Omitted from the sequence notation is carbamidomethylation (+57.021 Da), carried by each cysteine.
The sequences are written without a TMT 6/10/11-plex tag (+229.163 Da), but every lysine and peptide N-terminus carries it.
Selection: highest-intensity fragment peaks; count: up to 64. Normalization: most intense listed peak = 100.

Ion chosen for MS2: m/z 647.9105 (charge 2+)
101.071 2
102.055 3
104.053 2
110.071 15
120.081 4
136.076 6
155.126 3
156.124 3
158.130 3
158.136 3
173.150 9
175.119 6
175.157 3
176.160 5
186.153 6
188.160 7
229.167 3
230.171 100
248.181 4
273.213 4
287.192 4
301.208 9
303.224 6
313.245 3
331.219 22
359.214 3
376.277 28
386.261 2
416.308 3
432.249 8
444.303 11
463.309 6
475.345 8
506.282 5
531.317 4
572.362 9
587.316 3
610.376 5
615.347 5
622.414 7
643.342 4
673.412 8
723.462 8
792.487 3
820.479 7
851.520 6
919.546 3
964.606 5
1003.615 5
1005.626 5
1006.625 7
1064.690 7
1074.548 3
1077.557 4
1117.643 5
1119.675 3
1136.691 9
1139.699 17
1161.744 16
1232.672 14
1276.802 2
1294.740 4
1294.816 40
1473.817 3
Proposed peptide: TIQTFVK, confident, 99%
Modified residues: only the fixed ones | Chemical formula: C55[13C]8H105N11[15N]2O15 | Calculated monoisotopic mass: 1293.8062 Da | Precursor mass error: +0.2 ppm | Explained intensity: 53% | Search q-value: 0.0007 | Protein's organism: Homo sapiens | Precursor neutral mass: 1293.806 Da | Order taken from the database: none
Fragment annotation:
y1 +K	376.277
y2 +V	475.345
y3 +F	622.414
y4 +T	723.462
y5 +Q	851.520
y6 +I	964.606
b1 +T	331.219
b2 +I	444.303
b3 +Q	572.362
b4 +T	673.412
b5 +F	820.479
b6 +V	919.546
a1	303.224
a2	416.308
a5	792.487
p	1294.816
immonium Q	101.071
immonium F	120.081
cleaved tag	230.171

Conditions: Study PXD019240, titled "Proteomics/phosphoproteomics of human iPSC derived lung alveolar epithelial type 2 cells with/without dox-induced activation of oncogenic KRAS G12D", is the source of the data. The sample under study is from Homo sapiens. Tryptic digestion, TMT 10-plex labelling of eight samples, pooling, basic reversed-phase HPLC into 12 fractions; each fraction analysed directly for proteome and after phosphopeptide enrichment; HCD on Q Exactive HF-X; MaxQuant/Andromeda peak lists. Cleaved with trypsin. The measurements were made on Q Exactive HF-X. Processing: isotope clusters collapsed and converted to charge 1; other peaks left as measured.